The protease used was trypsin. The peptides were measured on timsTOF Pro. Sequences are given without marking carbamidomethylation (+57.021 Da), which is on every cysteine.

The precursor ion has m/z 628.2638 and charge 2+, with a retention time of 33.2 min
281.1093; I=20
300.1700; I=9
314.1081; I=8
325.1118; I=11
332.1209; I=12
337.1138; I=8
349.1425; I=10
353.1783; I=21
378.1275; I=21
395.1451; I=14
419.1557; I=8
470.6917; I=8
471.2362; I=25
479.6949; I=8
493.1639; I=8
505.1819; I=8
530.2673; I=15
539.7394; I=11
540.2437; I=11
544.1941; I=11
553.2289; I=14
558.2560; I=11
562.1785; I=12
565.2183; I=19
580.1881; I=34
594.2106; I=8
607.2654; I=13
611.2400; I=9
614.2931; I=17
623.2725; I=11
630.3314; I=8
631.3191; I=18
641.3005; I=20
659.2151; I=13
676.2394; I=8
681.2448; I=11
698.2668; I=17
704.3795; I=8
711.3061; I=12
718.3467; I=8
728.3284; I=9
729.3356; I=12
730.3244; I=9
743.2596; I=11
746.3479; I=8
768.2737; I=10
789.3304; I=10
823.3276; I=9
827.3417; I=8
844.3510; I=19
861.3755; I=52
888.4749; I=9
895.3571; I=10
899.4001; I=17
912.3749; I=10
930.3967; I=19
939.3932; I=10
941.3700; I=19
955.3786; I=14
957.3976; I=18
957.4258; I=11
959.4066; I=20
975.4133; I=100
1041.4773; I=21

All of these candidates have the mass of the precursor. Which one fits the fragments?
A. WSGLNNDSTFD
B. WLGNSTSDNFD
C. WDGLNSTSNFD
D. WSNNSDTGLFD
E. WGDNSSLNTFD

WLGNSTSDNFD, candidate B. Ion types: b and y; matched: 4 for A, 8 for B, 3 for C, 2 for D and 2 for E.

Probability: 0.98
Peak identities: 281.1093 (y2) | 300.1700 (b2) | 378.1275 (y3-NH3) | 471.2362 (b4) | 493.1639 (y4-NH3) | 558.2560 (b5) | 580.1881 (y5-NH3) | 641.3005 (b6-H2O) | 681.2448 (y6-NH3) | 698.2668 (y6) | 718.3467 (a7) | 728.3284 (b7-H2O) | 746.3479 (b7) | 768.2737 (y7-NH3) | 844.3510 (b8-NH3) | 861.3755 (b8) | 957.3976 (b9-H2O) | 975.4133 (b9)